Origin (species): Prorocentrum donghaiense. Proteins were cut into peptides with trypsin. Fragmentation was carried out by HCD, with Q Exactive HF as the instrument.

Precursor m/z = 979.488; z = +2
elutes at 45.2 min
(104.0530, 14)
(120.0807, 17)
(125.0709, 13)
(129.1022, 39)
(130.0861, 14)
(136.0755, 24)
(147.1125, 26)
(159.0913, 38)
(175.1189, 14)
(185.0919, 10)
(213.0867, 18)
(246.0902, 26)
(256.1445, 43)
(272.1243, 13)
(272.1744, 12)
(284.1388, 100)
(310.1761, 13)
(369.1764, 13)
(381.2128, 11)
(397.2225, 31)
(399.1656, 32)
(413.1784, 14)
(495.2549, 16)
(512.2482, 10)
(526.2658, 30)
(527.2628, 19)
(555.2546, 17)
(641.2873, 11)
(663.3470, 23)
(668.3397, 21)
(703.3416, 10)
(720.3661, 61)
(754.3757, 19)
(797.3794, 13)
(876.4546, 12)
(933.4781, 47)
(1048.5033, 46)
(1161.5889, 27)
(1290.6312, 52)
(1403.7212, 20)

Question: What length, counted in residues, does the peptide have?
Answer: Residue count: 19.

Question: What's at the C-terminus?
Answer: K = lysine.

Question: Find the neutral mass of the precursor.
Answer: It is 1956.961 Da, since (m/z − 1.00728) × 2 gives that value.

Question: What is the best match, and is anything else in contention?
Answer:
1. GVDPWIEIDGGVGPANAYK | 99%

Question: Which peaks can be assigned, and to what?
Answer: 147.1125 y1; 310.1761 y2; 381.2128 y3; 495.2549 y4; 663.3470 y6; 720.3661 y7; 876.4546 y9; 933.4781 y10; 1048.5033 y11; 1161.5889 y12; 1290.6312 y13; 1403.7212 y14; 272.1243 b3; 369.1764 b4; 555.2546 b5; 668.3397 b6; 797.3794 b7; 130.0861 y1-NH3; 703.3416 y7-NH3; 129.1022 a2; 527.2628 a5; 185.0919 int(DP-CO); 213.0867 int(DP); 256.1445 int(PW-CO); 284.1388 int(PW); 397.2225 int(PWI); 399.1656 int(DPW); 512.2482 int(DPWI); 526.2658 int(PWIE); 754.3757 int(PWIEID); 136.0755 imm(Y); 159.0913 imm(W)